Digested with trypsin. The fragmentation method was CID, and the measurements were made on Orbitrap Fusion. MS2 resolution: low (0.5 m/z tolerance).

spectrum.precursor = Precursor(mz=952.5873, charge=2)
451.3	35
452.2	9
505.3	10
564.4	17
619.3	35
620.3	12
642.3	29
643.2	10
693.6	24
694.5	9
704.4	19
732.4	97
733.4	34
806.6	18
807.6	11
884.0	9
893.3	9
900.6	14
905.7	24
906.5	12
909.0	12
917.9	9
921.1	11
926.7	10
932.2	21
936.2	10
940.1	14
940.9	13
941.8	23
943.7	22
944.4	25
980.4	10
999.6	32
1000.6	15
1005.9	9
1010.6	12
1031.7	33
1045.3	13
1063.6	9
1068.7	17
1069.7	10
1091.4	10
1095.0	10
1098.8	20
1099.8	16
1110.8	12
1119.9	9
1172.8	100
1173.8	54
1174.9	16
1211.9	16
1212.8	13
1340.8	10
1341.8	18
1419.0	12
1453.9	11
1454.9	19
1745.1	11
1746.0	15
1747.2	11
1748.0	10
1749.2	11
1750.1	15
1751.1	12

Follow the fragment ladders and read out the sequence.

The precursor, m/z 952.5873 with charge state 2+, has neutral mass 1903.160 Da.

For the y series, read from the C-terminus and start from water plus a proton (19.018):
y1 451.3: +432.3 = K(+304.21)
y2 564.4: +113.1 = L/I
y3 693.6: +129.2 = E
y4 806.6: +113.0 = L/I
y5 905.7: +99.1 = V
y 1172.8: +267.1 = residues not identified by this step
Spacing between the final y ion and MH+: 731.4 = residues not identified by this step

With a proton (1.007) as the starting point, the b ladder from the N-terminus reads:
b2 505.3: +504.3 = a gap consistent with A + E, or L/I + S, or T + V, after taking off the terminal +304.21
b3 619.3: +114.0 = N
b4 732.4: +113.1 = L/I
b6 900.6: +168.2 = a gap consistent with A + P
b7 999.6: +99.0 = V
b8 1098.8: +99.2 = V
b9 1211.9: +113.1 = L/I
b10 1340.8: +128.9 = E
b11 1453.9: +113.1 = L/I
Subtract the last b ion from the whole peptide (MH+, less water): 432.3 = K(+304.21)

These steps get as far as <gap 504.3>NL<gap 168.2>VVLELK[+304.2071], leaving the gaps open. Each L may be isoleucine.

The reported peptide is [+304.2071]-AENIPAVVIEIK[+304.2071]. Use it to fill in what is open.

Gap 504.3 -> [+304.2071]-AE (504.287)
Gap 168.2 -> PA (168.090)
Total: 1903.164 Da calculated, 1903.160 Da from the precursor.

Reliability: 0.99
Peaks accounted for:
m/z 451.3: y1
m/z 452.2: y1 13C
m/z 505.3: b2
m/z 564.4: y2
m/z 619.3: b3
m/z 620.3: b3 13C
m/z 693.6: y3
m/z 694.5: y3 13C
m/z 704.4: a4
m/z 732.4: b4
m/z 733.4: b4 13C
m/z 806.6: y4
m/z 807.6: y4 13C
m/z 900.6: b6
m/z 905.7: y5
m/z 906.5: y5 13C
m/z 943.7: precursor-H2O²⁺
m/z 999.6: b7
m/z 1000.6: b7 13C
m/z 1098.8: b8
m/z 1099.8: b8 13C
m/z 1172.8: y8
m/z 1173.8: y8 13C
m/z 1211.9: b9
m/z 1212.8: b9 13C
m/z 1340.8: b10
m/z 1453.9: b11